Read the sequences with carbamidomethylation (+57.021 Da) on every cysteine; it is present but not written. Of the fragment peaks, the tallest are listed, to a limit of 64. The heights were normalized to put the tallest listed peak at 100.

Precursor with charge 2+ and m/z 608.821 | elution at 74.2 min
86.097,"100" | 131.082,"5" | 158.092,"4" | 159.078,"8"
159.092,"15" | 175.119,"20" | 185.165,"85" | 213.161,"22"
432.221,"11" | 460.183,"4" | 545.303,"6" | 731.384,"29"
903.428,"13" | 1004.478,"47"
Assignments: 175.119 = y(1) +R, 432.221 = y(3) +QE, 545.303 = y(4) +L, 731.384 = y(5) +W, 903.428 = y(7) +GD, 1004.478 = y(8) +T, 213.161 = b(2) +LV, 158.092 = y(1)-17, 185.165 = a(2), 131.082 = internal TG-28, 159.078 = internal TG, 460.183 = internal TGDW, 86.097 = immonium L/I, 159.092 = immonium W
Best candidate: LVTGDWLQER
Match confidence: 0.99
Mods: none
Explained intensity: 100%
Bonds covered: 6 of 9
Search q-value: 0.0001

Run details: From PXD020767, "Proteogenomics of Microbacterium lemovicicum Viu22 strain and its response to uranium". Organism(s): Microbacterium sp. LEw-1055. Sample details: strain: Viu22. The sample was digested using trypsin. What were the spectra measured on? Q Exactive HF.